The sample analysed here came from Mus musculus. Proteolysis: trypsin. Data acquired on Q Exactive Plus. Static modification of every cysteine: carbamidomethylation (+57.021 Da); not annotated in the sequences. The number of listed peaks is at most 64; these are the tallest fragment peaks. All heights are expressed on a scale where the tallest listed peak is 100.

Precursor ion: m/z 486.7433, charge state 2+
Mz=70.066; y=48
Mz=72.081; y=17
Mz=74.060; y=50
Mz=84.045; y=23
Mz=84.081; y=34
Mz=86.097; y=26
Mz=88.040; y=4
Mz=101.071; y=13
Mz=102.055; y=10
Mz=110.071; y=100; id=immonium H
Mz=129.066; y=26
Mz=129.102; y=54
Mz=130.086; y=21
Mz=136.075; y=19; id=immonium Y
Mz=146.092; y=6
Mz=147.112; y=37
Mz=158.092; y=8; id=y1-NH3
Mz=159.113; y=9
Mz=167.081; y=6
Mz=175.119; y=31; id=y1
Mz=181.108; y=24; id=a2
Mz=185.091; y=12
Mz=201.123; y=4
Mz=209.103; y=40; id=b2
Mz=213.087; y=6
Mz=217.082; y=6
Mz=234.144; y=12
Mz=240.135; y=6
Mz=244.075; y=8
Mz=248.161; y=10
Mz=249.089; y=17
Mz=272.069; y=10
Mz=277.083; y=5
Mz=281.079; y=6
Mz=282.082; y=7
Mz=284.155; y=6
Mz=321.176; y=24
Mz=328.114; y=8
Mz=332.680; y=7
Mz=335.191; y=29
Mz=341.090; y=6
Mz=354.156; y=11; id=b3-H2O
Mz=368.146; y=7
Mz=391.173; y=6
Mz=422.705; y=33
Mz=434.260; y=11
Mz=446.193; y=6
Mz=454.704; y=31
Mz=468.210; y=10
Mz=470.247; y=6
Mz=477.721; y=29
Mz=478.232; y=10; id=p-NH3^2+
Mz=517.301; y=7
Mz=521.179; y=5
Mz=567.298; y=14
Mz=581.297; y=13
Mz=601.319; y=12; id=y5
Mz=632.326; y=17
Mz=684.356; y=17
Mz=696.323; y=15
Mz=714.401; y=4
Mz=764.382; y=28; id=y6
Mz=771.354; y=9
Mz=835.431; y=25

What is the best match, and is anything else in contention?
HAYFAHAR, probability 99%